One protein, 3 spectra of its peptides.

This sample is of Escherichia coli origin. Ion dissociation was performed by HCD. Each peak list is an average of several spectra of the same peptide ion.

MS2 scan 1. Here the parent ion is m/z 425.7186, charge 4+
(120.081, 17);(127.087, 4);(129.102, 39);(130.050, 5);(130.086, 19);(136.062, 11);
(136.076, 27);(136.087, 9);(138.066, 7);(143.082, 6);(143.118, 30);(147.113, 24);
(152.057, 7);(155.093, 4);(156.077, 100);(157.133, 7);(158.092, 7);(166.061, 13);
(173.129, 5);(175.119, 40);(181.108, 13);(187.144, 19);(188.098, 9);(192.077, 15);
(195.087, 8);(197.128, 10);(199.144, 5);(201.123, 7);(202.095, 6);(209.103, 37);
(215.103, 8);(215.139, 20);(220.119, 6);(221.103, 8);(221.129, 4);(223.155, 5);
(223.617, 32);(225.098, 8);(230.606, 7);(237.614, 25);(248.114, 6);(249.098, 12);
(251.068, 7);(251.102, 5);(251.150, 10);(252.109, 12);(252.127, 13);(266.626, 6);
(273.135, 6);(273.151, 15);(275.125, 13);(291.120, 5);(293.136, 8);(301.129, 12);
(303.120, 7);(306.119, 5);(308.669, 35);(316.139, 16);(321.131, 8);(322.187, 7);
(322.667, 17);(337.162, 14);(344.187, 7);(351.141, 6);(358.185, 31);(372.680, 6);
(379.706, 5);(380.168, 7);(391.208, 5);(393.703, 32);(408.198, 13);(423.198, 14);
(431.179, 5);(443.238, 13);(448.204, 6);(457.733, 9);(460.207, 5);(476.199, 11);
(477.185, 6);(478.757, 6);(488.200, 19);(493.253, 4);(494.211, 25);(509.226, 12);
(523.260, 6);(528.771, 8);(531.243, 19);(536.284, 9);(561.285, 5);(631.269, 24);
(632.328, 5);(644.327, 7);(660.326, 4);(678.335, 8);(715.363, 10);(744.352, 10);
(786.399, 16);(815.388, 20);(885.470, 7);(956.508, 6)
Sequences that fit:
1. AHQHGIAAVALHNSHH 99%
Fragment ions: y1-H2O 138.066; internal AA 143.082; y1 156.077; a2 181.108; internal HG 195.087; b2 209.103; internal LH-CO 223.155; internal SH 225.098; b4++ 237.614; internal LH 251.150; internal HN 252.109; y2-H2O 275.125; y2 293.136; y5++ 316.139; internal ALH 322.187; b6++ 322.667; b3 337.162; b7++ 358.185; y6++ 372.680; y3 380.168; b8++ 393.703; y7++ 408.198; b9++ 443.238; y8++ 457.733; internal HQHG 460.207; y4-H2O 476.199; y4-NH3 477.185; b10++ 478.757; y9++ 493.253; y4 494.211; y10++ 528.771; b5 531.243; y5 631.269; b6 644.327; b7 715.363; y6 744.352; b8 786.399; y7 815.388; b9 885.470; b10 956.508

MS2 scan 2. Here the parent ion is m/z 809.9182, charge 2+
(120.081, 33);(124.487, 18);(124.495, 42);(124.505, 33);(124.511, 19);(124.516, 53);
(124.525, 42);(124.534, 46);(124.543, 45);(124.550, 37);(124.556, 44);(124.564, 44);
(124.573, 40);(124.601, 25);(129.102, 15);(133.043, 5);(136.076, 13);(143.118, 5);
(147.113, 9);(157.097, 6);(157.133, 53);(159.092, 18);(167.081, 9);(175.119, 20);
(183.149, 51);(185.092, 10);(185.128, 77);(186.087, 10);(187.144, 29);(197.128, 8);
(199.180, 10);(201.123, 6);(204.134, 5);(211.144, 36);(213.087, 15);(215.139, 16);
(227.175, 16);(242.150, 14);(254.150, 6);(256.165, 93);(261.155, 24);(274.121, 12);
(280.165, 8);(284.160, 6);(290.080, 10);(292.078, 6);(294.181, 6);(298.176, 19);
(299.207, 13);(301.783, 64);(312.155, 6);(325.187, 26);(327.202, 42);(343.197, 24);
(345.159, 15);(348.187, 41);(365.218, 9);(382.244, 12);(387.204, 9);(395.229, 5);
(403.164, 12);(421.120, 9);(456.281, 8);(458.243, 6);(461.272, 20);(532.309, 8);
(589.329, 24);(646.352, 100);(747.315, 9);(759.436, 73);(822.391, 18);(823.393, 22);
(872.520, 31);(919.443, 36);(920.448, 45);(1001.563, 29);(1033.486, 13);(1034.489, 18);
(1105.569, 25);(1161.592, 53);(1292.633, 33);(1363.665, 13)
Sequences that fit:
1. ALAAMC[+57.0215]EILGGALSGGK 99%
Fragment ions: y1-H2O 129.102; Imm-C(cam) 133.043; y1 147.113; a2 157.133; b2 185.128; internal GGA 186.087; y2 204.134; internal GAL 242.150; b3 256.165; y3 261.155; internal AAM 274.121; a4 299.207; b4 327.202; y4 348.187; internal LAAM 387.204; internal C[+57.0215]EI 403.164; internal MC[+57.0215]E 421.120; b5 458.243; y5 461.272; y6 532.309; y7 589.329; y8 646.352; b7 747.315; y9 759.436; y10 872.520; y11 1001.563; y12 1161.592; y13 1292.633; y14 1363.665

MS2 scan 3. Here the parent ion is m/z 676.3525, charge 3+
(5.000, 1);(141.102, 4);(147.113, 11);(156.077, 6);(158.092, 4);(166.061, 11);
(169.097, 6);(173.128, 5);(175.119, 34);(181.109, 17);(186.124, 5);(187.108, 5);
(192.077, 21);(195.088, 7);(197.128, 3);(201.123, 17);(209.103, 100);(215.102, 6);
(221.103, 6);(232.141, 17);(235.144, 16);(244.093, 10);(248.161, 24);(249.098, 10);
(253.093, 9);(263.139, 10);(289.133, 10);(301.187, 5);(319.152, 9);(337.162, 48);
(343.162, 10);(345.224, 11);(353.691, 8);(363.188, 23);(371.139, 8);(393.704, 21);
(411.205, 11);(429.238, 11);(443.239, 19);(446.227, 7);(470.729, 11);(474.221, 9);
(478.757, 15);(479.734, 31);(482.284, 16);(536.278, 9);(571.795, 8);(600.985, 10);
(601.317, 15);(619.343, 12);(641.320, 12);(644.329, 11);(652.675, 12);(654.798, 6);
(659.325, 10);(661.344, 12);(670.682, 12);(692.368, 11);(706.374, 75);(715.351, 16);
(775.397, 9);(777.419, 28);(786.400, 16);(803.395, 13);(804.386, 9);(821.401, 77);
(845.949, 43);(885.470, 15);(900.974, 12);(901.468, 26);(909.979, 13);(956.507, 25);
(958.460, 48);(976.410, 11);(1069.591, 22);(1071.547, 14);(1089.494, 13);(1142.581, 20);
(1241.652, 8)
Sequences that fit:
1. AHQHGIAAVALHN[+0.9840]SHHIGR 99%
Fragment ions: y1-NH3 158.092; y1 175.119; a2 181.109; internal HG 195.088; b2 209.103; y2 232.141; internal HN[+0.9840] 253.093; b3-H2O 319.152; b3 337.162; y3 345.224; y6++ 353.691; b8++ 393.704; y7++ 411.205; b9++ 443.239; a4 446.227; y8-H2O++ 470.729; b4 474.221; b10++ 478.757; y8++ 479.734; y4 482.284; y9++ 536.278; y10++ 571.795; y5 619.343; b6 644.329; y18+++ 652.675; b13++ 661.344; prec-NH3+++ 670.682; y13++ 692.368; y6 706.374; y15++ 777.419; b8 786.400; y7-H2O 803.395; y7-H2O iso1 804.386; y7 821.401; y16++ 845.949; b9 885.470; y17-H2O++ 900.974; y17-NH3++ 901.468; y17++ 909.979; b10 956.507; y8 958.460; b11 1069.591; y9 1071.547; y10 1142.581; y11 1241.652

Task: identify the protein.
Hydroxycarboxylate dehydrogenase B (hcxB, P30178).

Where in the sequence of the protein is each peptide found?
AHQHGIAAVALHNSHH (105-120), AHQHGIAAVALHNSHHIGR (105-123), ALAAMCEILGGALSGGK (238-254).

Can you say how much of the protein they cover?
36 out of 361 residues (10%).